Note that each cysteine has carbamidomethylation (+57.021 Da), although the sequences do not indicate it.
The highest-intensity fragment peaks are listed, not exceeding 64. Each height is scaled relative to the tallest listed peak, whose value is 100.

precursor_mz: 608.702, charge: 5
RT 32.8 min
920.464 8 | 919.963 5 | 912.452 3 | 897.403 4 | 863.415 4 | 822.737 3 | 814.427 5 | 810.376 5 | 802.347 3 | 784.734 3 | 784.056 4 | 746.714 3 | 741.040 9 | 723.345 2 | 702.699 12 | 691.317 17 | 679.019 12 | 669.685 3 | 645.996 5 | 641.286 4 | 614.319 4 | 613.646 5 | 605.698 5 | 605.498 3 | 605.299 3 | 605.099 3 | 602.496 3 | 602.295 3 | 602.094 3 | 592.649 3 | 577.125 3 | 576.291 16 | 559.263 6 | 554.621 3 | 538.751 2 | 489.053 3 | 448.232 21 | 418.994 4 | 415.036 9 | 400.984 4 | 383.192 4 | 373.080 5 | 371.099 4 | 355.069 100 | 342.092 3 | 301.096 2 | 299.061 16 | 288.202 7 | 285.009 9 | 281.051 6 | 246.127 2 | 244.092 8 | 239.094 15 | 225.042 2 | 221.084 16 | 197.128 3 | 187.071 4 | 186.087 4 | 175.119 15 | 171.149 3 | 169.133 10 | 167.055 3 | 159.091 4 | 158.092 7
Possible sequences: {"NANFKFTDHLKYVM[Oxidation]LPVADQDQCIR": 0.99}
Chemical formula: C134H207N37O40S2 | Share of listed intensity explained: 37% | Cleavages seen: 12 of 24 | Measured neutral mass: 3038.474 Da
Peak annotations:
| m/z | ion |
|---|---|
| 158.09 | a2 |
| 175.12 | y1 |
| 186.09 | b2 |
| 288.20 | y2 |
| 383.19 | internal PVAD |
| 448.23 | y3 |
| 559.26 | y4-NH3 |
| 576.29 | y4 |
| 605.10 | precursor-H2O 5+ |
| 605.30 | precursor-NH3 5+ |
| 605.50 | precursor-NH3 5+ 13C |
| 605.70 | precursor-NH3 5+ 13C2 |
| 613.65 | b15 3+ |
| 646.00 | b16 3+ |
| 679.02 | b17 3+ |
| 691.32 | y5 |
| 702.70 | b18 3+ |
| 741.04 | b19 3+ |
| 802.35 | y6-NH3 |
| 863.42 | b14 2+ |
| 919.96 | b15 2+ |
| 920.46 | b15 2+ 13C |

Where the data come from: The sample: material: plasma. Proteins were digested with trypsin. Peptide fragmentation: HCD.